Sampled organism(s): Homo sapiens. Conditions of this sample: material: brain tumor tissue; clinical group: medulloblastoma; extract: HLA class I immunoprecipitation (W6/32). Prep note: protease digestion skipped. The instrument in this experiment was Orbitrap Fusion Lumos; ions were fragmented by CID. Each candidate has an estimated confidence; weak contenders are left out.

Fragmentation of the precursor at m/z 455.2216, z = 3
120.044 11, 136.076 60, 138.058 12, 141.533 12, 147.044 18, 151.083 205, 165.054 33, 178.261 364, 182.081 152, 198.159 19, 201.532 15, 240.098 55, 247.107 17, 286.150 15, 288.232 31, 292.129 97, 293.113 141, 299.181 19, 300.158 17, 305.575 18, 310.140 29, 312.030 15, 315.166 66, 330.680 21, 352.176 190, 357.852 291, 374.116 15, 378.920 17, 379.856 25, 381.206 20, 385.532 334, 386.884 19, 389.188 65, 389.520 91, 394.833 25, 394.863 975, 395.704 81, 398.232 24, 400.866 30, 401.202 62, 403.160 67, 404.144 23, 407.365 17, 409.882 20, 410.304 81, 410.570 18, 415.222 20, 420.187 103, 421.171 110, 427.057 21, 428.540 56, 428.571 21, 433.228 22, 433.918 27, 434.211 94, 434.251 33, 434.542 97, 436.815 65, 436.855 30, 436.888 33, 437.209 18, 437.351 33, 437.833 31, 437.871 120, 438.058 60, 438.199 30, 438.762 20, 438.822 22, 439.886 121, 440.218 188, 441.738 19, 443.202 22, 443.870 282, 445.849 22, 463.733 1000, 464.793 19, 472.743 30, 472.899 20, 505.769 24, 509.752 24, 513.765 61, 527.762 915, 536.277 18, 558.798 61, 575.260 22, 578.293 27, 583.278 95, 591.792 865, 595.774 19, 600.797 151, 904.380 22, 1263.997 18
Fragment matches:
y(1)+ +Y 182.08
y(2)+ +Q 310.14
y(3)+ +Q 438.20
y(4)+ +H 575.26
b(2)+ +RE 286.15
b(5)++ +AFR 330.68
b(7)++ +EH 463.73
b(8)++ +Q 527.76
b(9)++ +Q 591.79
y(2)-H2O+ 292.13
y(2)-NH3+ 293.11
y(3)-H2O+ 420.19
y(3)-NH3+ 421.17
b(9)-NH3++ 583.28
imm. Y 136.08
Putative IDs:
1) REAFREHQQY: 99%
Modifications: none | Molecular formula: C59H86N20O18 | Calculated monoisotopic mass: 1362.6429 Da | Precursor mass error: +0.1 ppm | Bond coverage: 6 of 9 | Precursor neutral mass: 1362.643 Da